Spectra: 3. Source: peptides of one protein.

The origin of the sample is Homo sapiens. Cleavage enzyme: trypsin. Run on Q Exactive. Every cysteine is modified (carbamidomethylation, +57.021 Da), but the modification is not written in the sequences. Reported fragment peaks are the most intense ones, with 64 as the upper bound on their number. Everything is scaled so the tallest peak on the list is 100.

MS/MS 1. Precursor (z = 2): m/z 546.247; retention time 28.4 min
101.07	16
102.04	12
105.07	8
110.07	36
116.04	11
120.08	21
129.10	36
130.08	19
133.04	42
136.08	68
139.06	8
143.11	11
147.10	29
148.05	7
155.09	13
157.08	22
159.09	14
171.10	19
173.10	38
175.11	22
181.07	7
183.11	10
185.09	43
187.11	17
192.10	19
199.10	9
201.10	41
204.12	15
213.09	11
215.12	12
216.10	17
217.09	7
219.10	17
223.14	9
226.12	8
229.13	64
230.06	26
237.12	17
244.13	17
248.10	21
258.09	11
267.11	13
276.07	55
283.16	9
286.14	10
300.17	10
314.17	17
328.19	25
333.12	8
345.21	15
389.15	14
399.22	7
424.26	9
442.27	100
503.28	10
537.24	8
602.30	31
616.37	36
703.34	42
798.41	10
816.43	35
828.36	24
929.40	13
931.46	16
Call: CDLTCPPTK
Estimated confidence: secure
Fragment matches:
a1: 133.04
b2: 276.07
y3-NH3: 328.19
y3: 345.21
b3: 389.15
y4-H2O: 424.26
y4: 442.27
p-H2O^2+: 537.24
y5: 602.30
y6: 703.34
y7-H2O: 798.41
y7: 816.43
y8: 931.46

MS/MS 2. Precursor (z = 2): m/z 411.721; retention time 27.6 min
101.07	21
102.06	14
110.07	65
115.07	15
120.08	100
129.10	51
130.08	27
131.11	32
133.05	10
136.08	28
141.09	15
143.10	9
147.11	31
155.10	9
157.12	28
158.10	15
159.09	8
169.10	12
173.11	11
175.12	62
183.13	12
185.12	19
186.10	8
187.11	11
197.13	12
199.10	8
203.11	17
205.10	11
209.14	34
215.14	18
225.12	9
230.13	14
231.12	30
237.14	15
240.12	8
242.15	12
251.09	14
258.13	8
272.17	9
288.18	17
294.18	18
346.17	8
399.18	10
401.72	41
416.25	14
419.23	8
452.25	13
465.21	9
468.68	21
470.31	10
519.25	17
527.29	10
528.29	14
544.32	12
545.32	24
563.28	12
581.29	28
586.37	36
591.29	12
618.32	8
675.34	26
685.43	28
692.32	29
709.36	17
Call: LQEGTFK
Estimated confidence: probable
Fragment matches:
imm Q: 101.07
imm F: 120.08
y1-NH3: 130.08
b2: 242.15
y2: 294.18
y6-H2O^2+: 346.17
y4: 452.25
y5-H2O: 563.28
y5: 581.29
y6-NH3: 692.32
y6: 709.36

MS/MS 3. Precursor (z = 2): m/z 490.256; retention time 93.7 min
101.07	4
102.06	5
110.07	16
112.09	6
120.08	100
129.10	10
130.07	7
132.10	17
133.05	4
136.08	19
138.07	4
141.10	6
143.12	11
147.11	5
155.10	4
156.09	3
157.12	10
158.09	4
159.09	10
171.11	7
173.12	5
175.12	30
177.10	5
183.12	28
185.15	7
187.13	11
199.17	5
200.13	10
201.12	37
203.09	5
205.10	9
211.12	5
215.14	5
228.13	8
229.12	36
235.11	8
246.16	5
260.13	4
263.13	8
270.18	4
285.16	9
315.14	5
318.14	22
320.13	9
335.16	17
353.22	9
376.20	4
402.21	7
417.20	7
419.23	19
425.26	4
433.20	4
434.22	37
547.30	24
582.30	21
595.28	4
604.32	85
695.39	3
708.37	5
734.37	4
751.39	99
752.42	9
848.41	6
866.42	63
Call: LDFGLVCR
Estimated confidence: secure
Fragment matches:
imm R-NH3: 112.09
imm F: 120.08
y1-NH3: 158.09
internal GL: 171.11
y1: 175.12
internal FG-CO: 177.10
a2: 201.12
internal FG: 205.10
b2: 229.12
internal GLV: 270.18
internal DFG: 320.13
y2: 335.16
y6^2+: 376.20
b4: 433.20
y3: 434.22
y4: 547.30
y5: 604.32
y6-NH3: 734.37
y6: 751.39
y7-H2O: 848.41
y7: 866.42

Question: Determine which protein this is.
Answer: Mucin-5B (MUC5B, Q9HC84).